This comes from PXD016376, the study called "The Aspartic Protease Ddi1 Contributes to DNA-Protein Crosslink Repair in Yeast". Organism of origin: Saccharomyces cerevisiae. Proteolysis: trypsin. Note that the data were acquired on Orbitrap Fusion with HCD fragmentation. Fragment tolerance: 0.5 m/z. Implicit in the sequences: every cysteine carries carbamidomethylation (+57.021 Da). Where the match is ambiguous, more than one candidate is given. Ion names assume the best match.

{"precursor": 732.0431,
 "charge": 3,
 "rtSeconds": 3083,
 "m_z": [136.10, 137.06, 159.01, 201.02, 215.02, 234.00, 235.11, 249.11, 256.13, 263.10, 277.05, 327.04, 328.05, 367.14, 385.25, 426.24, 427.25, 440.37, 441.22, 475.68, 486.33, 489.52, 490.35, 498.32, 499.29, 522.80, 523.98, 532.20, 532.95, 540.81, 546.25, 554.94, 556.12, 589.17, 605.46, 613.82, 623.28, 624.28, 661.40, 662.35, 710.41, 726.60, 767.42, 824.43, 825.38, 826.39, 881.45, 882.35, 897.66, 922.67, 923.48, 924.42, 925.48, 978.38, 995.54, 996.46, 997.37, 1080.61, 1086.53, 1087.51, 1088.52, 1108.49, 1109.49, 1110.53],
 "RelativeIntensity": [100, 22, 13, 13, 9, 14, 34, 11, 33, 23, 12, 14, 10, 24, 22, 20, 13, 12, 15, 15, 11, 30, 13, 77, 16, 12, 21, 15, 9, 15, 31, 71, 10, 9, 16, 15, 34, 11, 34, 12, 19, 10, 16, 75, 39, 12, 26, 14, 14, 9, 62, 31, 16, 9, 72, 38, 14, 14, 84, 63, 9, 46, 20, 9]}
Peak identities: 256.13: y2 +TK(+8), 385.25: y3 +E, 498.32: y4 +I, 661.40: y5 +Y, 824.43: y6 +Y, 923.48: y7 +V, 1086.53: y8 +Y, 623.28: b5, 710.41: b6 +S, 881.45: b8 +GN, 441.22: b8++, 995.54: b9 +N, 1108.49: b10 +L, 554.94: b10++, 263.10: b4++ or b2-NH3, 367.14: a3 or y3-H2O, 767.42: b7 or b13++, 136.10: immonium Y, 499.29: y4 isotope, 624.28: b5 isotope, 662.35: y5 isotope, 825.38: y6 isotope, 882.35: b8 isotope, 924.42: y7 isotope, 996.46: b9 isotope, 1087.51: y8 isotope, 1109.49: b10 isotope
Ranked matches:
1. LR(+10)DEVSGNNLYVYYIETK(+8), secure, 99%
Mods: a heavy SILAC label on R2 and a heavy SILAC label on K18 | Formula: C86[13C]12H150N18[15N]6O32 | Calculated mass: 2193.1073 Da | Mass error: +0.1 ppm | Backbone bonds with an ion: 11 of 17 | Precursor neutral mass: 2193.107 Da